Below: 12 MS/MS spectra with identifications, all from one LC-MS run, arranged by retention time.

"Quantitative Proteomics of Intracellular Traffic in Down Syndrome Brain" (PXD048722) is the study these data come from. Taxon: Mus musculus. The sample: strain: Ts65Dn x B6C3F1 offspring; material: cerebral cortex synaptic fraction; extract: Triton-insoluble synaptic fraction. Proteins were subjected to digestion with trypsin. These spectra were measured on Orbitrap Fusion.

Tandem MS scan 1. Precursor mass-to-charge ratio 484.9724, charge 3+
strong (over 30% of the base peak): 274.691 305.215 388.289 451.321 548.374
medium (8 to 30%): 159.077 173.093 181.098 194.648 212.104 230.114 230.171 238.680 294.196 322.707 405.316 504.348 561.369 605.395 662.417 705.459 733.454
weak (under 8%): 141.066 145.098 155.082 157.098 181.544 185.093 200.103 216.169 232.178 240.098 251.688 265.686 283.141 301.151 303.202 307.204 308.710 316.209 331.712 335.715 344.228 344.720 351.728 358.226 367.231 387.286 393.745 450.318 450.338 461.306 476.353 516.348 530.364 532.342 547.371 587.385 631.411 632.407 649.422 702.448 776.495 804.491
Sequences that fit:
1. K[TMTpro]ATGAATPK[TMTpro]: probable, 90%
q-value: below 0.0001 | Residues whose order the peaks leave open: K1-A2
Ion assignments: {"y2": 548.374, "y1": 451.321, "y2^2": 274.691, "tag ion": 305.215, "b2": 504.348, "internal-ATG": 230.114, "b4": 662.417, "internal-AT": 173.093, "internal-TG": 159.077, "internal-ATG-H2O": 212.104, "b3-H2O^2": 294.196, "b5": 733.454, "b4-H2O^2": 322.707, "a1": 405.316, "a5": 705.459, "b3": 605.395, "y2-H2O": 530.364, "a2": 476.353, "internal-AT-H2O": 155.082, "b5-H2O^2": 358.226, "b4^2": 331.712, "b6": 804.491, "internal-AT-CO": 145.098, "y3": 649.422, "internal-ATGA": 301.151, "b5^2": 367.231, "b3-H2O": 587.385, "internal-GAA": 200.103, "y3-H2O": 631.411, "y4-H2O^2": 351.728, "y3-H2O^2": 316.209, "a6": 776.495, "b6-H2O^2": 393.745, "y4-H2O": 702.448, "b3^2": 303.202, "internal-TG-H2O": 141.066}

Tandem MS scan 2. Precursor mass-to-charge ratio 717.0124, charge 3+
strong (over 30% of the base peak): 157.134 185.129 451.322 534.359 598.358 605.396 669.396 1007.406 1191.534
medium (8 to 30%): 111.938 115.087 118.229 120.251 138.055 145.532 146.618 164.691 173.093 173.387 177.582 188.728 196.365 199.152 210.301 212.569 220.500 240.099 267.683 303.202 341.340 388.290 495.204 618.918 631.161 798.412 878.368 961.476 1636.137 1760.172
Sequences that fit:
1. LAEQAERYDDMASAM[Oxidation]K[TMTpro]: probable, 90%
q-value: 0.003 | Residues whose order the peaks leave open: L1-A2, E3-R7, M11-S13
Ion assignments: {"y1": 451.322, "y3-CH4SO": 605.396, "y2-CH4SO": 534.359, "b2": 185.129, "a2": 157.134, "b10": 1191.534, "y3": 669.396, "y2": 598.358, "b7": 798.412, "b8": 961.476}

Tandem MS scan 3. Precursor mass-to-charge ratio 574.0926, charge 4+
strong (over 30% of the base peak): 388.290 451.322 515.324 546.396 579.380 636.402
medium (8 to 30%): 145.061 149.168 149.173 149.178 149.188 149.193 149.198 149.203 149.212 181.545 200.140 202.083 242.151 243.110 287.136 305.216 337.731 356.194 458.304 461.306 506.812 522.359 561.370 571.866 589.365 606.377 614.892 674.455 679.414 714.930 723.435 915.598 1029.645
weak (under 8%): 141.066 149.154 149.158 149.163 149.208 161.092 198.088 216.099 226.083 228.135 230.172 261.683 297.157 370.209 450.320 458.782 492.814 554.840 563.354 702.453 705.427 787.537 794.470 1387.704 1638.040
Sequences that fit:
1. IK[TMTpro]QLQNISQAAASGGAK[TMTpro]: secure, 99%
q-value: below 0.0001 | Residues whose order the peaks leave open: I1-K2, S8-Q9
Ion assignments: {"y1": 451.322, "y4": 636.402, "b2": 546.396, "y3": 579.380, "b6^2": 515.324, "b7^2": 571.866, "tag ion": 305.216, "y2": 522.359, "y5": 723.435, "b3": 674.455, "b8-H2O^2": 606.377, "b10^2": 714.930, "b3^2": 337.731, "internal-SGG": 202.083, "b6-NH3^2": 506.812, "b5": 915.598, "y3-H2O": 561.370, "internal-QL": 242.151, "internal-NI-CO": 200.140, "internal-SQA": 287.136, "internal-QN": 243.110, "b6": 1029.645, "b5^2": 458.304, "internal-LQN": 356.194, "b9^2": 679.414, "internal-SG": 145.061, "y6": 794.470, "y2^2": 261.683, "b4": 787.537, "b7-NH3^2": 563.354, "internal-SQ": 216.099, "internal-NI": 228.135, "internal-SQ-H2O": 198.088, "y5-H2O": 705.427, "internal-QLQ": 370.209}

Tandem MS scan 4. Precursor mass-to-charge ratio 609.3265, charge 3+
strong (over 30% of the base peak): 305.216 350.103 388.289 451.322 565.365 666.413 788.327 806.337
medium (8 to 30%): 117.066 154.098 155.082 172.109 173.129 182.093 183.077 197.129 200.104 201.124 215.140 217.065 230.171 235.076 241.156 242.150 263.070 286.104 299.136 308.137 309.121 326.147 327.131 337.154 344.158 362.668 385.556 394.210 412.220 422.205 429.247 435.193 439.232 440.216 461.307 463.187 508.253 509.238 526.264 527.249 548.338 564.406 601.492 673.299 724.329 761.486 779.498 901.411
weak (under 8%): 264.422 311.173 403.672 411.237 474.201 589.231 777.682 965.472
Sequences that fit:
1. QAGSISM[Oxidation]DLQLTNK[TMTpro]: secure, 99%
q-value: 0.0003 | Residues whose order the peaks leave open: Q1-A2, G3-S4, I5-D8, L9-Q10
Ion assignments: {"y1": 451.322, "y3": 666.413, "y2": 565.365, "internal-SM[Oxidation]D": 350.103, "tag ion": 305.216, "b8-H2O": 788.327, "b8": 806.337, "b5-H2O": 439.232, "b4-NH3": 327.131, "y2-NH3": 548.338, "internal-SM[Oxidation]": 235.076, "y4": 779.498, "internal-SI": 201.124, "internal-ISM[Oxidation]D": 463.187, "b6-H2O": 526.264, "internal-SI-CO": 173.129, "b2-NH3": 183.077, "b4": 344.158, "b5-NH3": 440.216, "a2": 172.109, "y4-H2O": 761.486, "b4-H2O": 326.147, "internal-LQ": 242.150, "internal-M[Oxidation]D": 263.070, "b9-H2O": 901.411, "b2": 200.104, "b6-NH3": 527.249, "b2-H2O": 182.093, "b7-H2O": 673.299, "internal-SM[Oxidation]-H2O": 217.065, "internal-SISM[Oxidation]": 435.193, "internal-LT-H2O": 197.129, "internal-LT": 215.140}

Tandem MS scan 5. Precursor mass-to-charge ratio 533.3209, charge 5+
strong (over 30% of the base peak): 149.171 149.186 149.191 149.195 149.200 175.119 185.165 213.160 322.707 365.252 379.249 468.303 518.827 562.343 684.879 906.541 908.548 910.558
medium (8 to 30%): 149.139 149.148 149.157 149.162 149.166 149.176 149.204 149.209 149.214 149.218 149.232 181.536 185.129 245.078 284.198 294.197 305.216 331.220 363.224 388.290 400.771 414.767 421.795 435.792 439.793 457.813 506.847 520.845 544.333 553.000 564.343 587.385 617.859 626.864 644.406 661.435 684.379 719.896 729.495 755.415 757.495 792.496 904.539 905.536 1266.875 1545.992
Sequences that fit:
1. IVAPGK[TMTpro]GILAADESTGSIAK[TMTpro]R: secure, 99%
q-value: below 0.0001 | Residues whose order the peaks leave open: I1-V2, P4-K6, G7-I8, S17-K20
Ion assignments: {"y8^2": 562.343, "a2": 185.165, "b2": 213.160, "y7^2": 518.827, "y6^2": 468.303, "y10^2 iso1": 684.879, "y1": 175.119, "y10^2": 684.379, "y9^2": 626.864, "internal-PGK[TMTpro]": 587.385, "b3": 284.198, "b6^2": 435.792, "internal-PGK[TMTpro]G": 644.406, "y11^2": 719.896, "tag ion": 305.216, "y9-H2O^2": 617.859, "y5^2": 439.793, "b8^2": 520.845, "y3-NH3^2": 331.220, "y3-NH3": 661.435, "internal-PGK[TMTpro]GI": 757.495, "y12^2": 755.415}

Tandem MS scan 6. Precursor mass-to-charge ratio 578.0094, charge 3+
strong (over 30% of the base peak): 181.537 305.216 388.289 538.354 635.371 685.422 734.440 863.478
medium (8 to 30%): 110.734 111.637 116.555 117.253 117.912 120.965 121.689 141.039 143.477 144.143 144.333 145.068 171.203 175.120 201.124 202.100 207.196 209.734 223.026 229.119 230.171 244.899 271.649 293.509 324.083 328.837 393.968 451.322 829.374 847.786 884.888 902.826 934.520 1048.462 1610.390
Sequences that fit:
1. K[TMTpro]SDVEAIFSK[TMTpro]: probable, 95%
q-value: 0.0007 | Residues whose order the peaks leave open: K1-D3
Ion assignments: {"b3": 635.371, "y3": 685.422, "y2": 538.354, "tag ion": 305.216, "b5": 863.478, "b4": 734.440, "y1": 451.322, "b6": 934.520}

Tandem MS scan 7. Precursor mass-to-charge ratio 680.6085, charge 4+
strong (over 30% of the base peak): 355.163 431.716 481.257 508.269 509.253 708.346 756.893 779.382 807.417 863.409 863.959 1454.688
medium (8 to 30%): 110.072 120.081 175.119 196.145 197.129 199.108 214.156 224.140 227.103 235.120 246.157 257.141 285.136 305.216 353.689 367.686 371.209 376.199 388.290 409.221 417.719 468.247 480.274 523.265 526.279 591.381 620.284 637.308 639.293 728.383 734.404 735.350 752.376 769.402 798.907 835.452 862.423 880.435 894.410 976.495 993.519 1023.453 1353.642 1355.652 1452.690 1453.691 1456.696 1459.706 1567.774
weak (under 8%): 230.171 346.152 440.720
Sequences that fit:
1. QLFHPEQLITGK[TMTpro]EDAANNYAR: secure, 99%
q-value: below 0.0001 | Residues whose order the peaks leave open: Q1-H4, P5-E6
Ion assignments: {"y12^2": 807.417, "y7": 779.382, "b7-NH3": 863.409, "internal-PEQ": 355.163, "y11^2": 756.893, "b7-H2O^2": 431.716, "b4-NH3": 509.253, "y6": 708.346, "b4-H2O": 508.269, "y13^2": 863.959, "y8": 894.410, "y5": 637.308, "b6-NH3": 735.350, "b7": 880.435, "b8-NH3": 976.495, "b6": 752.376, "Imm-H": 110.072, "tag ion": 305.216, "b8": 993.519, "b6-H2O^2": 367.686, "y1": 175.119, "b2-H2O": 224.140, "b7-H2O": 862.423, "b4": 526.279, "y9": 1023.453, "b3-H2O": 371.209, "y4": 523.265, "a2": 214.156, "internal-PE": 227.103, "y3": 409.221, "internal-TGK[TMTpro]": 591.381, "internal-FH": 285.136, "internal-FH-CO": 257.141, "internal-PEQL": 468.247, "internal-PE-CO": 199.108, "internal-GK[TMTpro]ED": 734.404, "internal-HP": 235.120, "y10^2": 728.383, "Imm-F": 120.081, "y12-NH3^2": 798.907, "y2": 246.157, "y5-NH3": 620.284, "b7^2": 440.720}

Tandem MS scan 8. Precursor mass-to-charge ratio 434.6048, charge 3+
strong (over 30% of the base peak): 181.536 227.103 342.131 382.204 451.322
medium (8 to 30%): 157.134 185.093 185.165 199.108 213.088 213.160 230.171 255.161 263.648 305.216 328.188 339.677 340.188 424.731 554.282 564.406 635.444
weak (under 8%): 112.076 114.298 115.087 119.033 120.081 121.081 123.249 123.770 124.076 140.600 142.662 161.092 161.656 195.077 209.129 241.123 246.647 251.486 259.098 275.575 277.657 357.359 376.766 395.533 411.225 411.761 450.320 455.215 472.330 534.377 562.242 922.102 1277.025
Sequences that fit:
1. IVDPEIALK[TMTpro]: secure, 99%
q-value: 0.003 | Residues whose order the peaks leave open: I1-V2, P4-E5
Ion assignments: {"y1": 451.322, "internal-DPE": 342.131, "internal-PEI": 340.188, "y2": 564.406, "b3": 328.188, "a2": 185.165, "tag ion": 305.216, "y3": 635.444, "b2": 213.160, "b5": 554.282, "internal-DPEI": 455.215, "internal-PEIA": 411.225}

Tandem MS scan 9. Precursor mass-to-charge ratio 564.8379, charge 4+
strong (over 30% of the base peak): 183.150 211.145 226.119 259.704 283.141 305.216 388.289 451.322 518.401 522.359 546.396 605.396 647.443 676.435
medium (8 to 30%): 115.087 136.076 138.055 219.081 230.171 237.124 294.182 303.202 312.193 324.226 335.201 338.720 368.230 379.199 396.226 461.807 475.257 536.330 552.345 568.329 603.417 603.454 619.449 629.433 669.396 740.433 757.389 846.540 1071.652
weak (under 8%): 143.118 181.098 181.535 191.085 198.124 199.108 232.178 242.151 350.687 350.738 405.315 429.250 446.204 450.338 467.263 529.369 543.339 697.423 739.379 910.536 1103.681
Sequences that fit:
1. K[TMTpro]LTPITYPQGLAM[Oxidation]AK[TMTpro]: probable, 90%
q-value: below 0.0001 | Residues whose order the peaks leave open: K1-L2, P4-Y7, P8-Q9, G10-L11
Ion assignments: {"b2": 546.396, "y2": 522.359, "y1": 451.322, "tag ion": 305.216, "b3": 647.443, "y4-CH4SO": 676.435, "internal-PQG": 283.141, "y3-CH4SO": 605.396, "a2": 518.401, "internal-LTP-H2O": 294.182, "internal-LTP": 312.193, "y8^2": 568.329, "b3-H2O": 629.433, "y3": 669.396, "b7-H2O^2": 552.345, "y4": 740.433, "y3-CH4SO^2": 303.202, "b3^2": 324.226, "y3^2": 335.201, "internal-PITY": 475.257, "y6-CH4SO": 846.540, "internal-PQGL": 396.226, "y8-CH4SO": 1071.652, "a3": 619.449, "y8-CH4SO^2": 536.330, "Imm-Y": 136.076, "a1": 405.315, "y6": 910.536, "b2-NH3": 529.369, "b7-H2O": 1103.681, "internal-YPQG": 446.204, "internal-PQGLA": 467.263, "internal-GLA": 242.151}

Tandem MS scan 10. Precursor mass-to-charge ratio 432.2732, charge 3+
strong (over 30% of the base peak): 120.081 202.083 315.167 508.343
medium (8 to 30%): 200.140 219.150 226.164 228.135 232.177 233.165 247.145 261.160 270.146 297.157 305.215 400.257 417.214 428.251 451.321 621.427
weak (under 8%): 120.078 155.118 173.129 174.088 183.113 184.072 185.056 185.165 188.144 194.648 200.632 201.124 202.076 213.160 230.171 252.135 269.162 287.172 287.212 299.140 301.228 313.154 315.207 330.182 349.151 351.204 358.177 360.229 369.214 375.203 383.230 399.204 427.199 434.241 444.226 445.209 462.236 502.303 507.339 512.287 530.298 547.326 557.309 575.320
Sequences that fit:
1. LSNIFVIGK[TMTpro]: secure, 99%
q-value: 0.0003 | Residues whose order the peaks leave open: L1-S2
Ion assignments: {"y2": 508.343, "b3": 315.167, "Imm-F": 120.081, "internal-SN": 202.083, "y1": 451.321, "internal-NI-CO": 200.140, "b3-H2O": 297.157, "tag ion": 305.215, "a4": 400.257, "y3": 621.427, "internal-IF": 261.160, "internal-IF-CO": 233.165, "internal-FV-CO": 219.150, "internal-FV": 247.145, "b4": 428.251, "y1^2": 226.164, "internal-NI": 228.135, "a3": 287.172, "internal-NIF": 375.203, "internal-SNIF": 462.236, "b2": 201.124, "b5": 575.320, "b2-H2O": 183.113, "internal-VI-CO": 185.165, "a2": 173.129, "internal-VI": 213.160, "a5": 547.326, "internal-IFV": 360.229, "internal-SN-H2O": 184.072, "b5-H2O": 557.309, "internal-SN-CO": 174.088}

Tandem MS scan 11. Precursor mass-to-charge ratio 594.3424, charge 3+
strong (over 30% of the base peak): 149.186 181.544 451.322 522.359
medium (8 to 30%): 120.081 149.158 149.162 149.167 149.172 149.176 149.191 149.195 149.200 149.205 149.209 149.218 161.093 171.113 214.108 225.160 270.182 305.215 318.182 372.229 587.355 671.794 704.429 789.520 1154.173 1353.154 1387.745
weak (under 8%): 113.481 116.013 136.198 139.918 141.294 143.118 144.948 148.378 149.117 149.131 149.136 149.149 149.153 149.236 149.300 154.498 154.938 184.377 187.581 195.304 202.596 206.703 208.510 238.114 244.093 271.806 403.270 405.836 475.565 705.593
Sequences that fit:
1. LGVLGFLSTGDQAAK[TMTpro]: probable, 85%
2. something else: outside chance, 15%
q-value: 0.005 | Residues whose order the peaks leave open: L1-G2, L4-F6, L7-A13
Ion assignments: {"y2": 522.359, "y1": 451.322, "internal-LGF": 318.182, "b3": 270.182, "tag ion": 305.215, "Imm-F": 120.081, "y4-NH3": 704.429, "b2": 171.113, "b6": 587.355, "a2": 143.118}

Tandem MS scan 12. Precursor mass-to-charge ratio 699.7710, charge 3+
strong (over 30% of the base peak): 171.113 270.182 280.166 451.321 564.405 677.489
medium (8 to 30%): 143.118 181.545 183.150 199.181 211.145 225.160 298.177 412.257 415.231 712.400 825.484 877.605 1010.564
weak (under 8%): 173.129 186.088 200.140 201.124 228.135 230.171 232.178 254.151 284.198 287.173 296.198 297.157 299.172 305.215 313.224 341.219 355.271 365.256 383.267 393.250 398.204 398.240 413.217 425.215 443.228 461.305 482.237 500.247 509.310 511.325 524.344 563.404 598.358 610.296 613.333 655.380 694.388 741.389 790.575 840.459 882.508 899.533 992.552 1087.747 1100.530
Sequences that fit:
1. VAVLGASGGIGQPLSLLLK[TMTpro]: secure, 99%
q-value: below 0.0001 | Residues whose order the peaks leave open: V1-A2, G5-A6, P13-L14
Ion assignments: {"y1": 451.321, "y2": 564.405, "b2": 171.113, "b3": 270.182, "internal-PLS-H2O": 280.166, "y3": 677.489, "internal-PL-CO": 183.150, "b12": 1010.564, "internal-PLS": 298.177, "y5": 877.605, "b9": 712.400, "internal-PL": 211.145, "a2": 143.118, "b10": 825.484, "internal-AVLG": 341.219, "y4": 790.575, "internal-LS": 201.124, "internal-GQ": 186.088, "tag ion": 305.215, "internal-GGI": 228.135, "internal-IGQ": 299.172, "y7": 1087.747, "b4": 383.267, "b11": 882.508, "b12-H2O": 992.552, "b6": 511.325, "b8": 655.380, "internal-LS-CO": 173.129, "b7": 598.358, "b9-H2O": 694.388, "b4-H2O": 365.256, "internal-AVL": 284.198, "a4": 355.271, "internal-PLSLL": 524.344}